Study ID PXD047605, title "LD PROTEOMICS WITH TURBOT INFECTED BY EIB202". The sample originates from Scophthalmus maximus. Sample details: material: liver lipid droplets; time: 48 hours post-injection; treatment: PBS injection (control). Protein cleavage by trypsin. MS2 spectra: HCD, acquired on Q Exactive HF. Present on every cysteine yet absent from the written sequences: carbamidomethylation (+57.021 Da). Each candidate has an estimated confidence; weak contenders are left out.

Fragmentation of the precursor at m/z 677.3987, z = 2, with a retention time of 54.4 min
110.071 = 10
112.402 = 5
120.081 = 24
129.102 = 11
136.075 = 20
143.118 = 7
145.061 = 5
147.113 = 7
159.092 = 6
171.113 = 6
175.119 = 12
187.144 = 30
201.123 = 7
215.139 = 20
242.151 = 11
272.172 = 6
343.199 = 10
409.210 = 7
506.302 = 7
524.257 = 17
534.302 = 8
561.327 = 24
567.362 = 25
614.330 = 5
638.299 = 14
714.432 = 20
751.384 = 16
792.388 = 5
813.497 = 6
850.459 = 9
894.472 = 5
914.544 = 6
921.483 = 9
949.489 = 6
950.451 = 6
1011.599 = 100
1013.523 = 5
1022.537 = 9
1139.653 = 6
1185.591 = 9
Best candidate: TLQPTVFPVVPR
Certainty: almost certain, 99%
Competing matches: none in contention
Calculated mass: 1352.7816 Da | Error: +0.9 ppm | Bond coverage: 8 of 11
Peak assignments: y1 at 175.119 | y2 at 272.172 | y5 at 567.362 | y6 at 714.432 | y7 at 813.497 | y8 at 914.544 | y9 at 1011.599 | y9^2 at 506.302 | y10 at 1139.653 | b2 at 215.139 | b3 at 343.199 | y10-H2O^2 at 561.327 | a2 at 187.144 | internal-TV at 201.123 | internal-LQ at 242.151 | immonium F at 120.081